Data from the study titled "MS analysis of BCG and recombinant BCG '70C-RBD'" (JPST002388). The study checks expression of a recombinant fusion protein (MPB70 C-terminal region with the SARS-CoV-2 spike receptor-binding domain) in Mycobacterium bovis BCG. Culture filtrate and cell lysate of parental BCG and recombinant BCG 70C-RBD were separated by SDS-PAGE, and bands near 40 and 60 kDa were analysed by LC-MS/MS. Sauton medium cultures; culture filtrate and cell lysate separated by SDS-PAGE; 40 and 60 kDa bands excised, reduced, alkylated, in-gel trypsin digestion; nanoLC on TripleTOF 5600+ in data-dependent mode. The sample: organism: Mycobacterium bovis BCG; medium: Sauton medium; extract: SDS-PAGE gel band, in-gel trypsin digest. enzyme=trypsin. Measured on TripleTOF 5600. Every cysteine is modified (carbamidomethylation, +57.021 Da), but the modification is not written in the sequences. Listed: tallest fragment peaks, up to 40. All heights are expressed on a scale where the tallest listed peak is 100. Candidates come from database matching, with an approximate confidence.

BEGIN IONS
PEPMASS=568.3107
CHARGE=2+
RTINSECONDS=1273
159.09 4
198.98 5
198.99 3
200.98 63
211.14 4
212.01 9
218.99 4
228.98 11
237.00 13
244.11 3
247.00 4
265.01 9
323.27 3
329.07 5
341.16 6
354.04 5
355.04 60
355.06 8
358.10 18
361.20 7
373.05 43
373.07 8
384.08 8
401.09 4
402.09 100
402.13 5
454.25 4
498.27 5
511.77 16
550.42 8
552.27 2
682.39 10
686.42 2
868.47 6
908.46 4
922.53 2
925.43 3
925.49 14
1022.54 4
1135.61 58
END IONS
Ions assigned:
159.09	imm(W)
211.14	b2
361.20	y2
454.25	b4
498.27	y3
511.77	y8 2+
552.27	y4-NH3
682.39	y5
868.47	y6
908.46	y7-NH3
925.49	y7
1022.54	y8
Candidate: LPGWIAHWR
How sure: high
Competing matches: none in contention
Formula: C56H78N16O10; Theoretical neutral mass: 1134.6087 Da; Explained intensity: 15%; Cleavages seen: 6 of 8; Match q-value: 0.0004; Observed mass: 1134.607 Da; Residues whose order the peaks leave open: I5-A6, W8-R9